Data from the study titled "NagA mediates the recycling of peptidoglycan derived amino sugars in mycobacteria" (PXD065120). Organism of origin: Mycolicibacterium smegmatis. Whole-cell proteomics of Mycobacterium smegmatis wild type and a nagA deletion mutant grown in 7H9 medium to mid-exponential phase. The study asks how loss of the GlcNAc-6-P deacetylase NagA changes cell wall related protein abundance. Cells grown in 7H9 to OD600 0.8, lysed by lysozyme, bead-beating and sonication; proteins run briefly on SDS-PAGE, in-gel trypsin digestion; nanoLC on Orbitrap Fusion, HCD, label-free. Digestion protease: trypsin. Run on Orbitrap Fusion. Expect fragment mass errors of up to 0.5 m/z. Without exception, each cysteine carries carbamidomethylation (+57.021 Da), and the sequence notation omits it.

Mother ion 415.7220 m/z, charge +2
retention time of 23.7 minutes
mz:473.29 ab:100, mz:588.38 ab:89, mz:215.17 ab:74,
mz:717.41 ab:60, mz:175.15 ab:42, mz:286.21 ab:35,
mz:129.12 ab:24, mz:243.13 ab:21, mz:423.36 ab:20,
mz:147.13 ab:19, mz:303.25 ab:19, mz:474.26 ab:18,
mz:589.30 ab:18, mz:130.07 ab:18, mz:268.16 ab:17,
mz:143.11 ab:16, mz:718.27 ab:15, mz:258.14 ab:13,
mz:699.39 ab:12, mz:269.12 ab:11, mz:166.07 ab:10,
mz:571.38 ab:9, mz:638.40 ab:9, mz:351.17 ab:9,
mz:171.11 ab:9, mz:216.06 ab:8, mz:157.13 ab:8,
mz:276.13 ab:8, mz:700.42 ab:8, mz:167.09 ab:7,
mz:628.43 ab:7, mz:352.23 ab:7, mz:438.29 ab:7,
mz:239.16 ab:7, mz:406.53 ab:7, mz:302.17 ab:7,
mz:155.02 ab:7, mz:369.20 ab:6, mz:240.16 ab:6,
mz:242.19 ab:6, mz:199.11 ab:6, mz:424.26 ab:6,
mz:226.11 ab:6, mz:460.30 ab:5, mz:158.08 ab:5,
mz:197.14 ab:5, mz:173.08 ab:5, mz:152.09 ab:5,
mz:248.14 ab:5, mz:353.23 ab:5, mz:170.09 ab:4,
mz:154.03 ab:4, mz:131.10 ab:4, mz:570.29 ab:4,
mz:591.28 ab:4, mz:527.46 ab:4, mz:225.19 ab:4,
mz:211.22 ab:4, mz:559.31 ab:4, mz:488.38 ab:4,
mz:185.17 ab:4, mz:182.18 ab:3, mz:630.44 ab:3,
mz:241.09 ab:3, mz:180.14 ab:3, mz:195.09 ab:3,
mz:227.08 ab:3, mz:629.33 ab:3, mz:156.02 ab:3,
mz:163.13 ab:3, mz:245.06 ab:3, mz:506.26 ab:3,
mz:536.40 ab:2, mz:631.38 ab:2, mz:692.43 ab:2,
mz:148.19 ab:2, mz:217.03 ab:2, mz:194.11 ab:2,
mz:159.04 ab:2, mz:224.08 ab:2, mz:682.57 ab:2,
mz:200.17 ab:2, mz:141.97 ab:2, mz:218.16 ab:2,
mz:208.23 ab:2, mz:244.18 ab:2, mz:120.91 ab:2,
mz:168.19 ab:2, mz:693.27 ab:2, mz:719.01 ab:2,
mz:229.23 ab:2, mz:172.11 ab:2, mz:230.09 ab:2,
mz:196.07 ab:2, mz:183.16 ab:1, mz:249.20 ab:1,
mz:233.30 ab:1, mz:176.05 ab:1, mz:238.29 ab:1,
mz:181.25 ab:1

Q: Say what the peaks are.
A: 175.15 -> y1, 303.25 -> y2, 473.29 -> y4, 588.38 -> y5, 717.41 -> y6, 243.13 -> b2, 157.13 -> y1-H2O, 570.29 -> y5-H2O, 699.39 -> y6-H2O, 225.19 -> b2-H2O, 638.40 -> b6-H2O, 215.17 -> a2, 474.26 -> y4 13C, 589.30 -> y5 13C, 718.27 -> y6 13C

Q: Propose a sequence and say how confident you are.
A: LEDGIQR
Posterior probability: 0.99

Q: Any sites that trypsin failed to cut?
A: Missed cleavages: none.

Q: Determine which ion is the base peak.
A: m/z 473.29 represents y4, namely the last 4 residues (GIQR), charge 1+.

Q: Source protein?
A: Enolase (eno, A0R3B8), residues 320 to 326.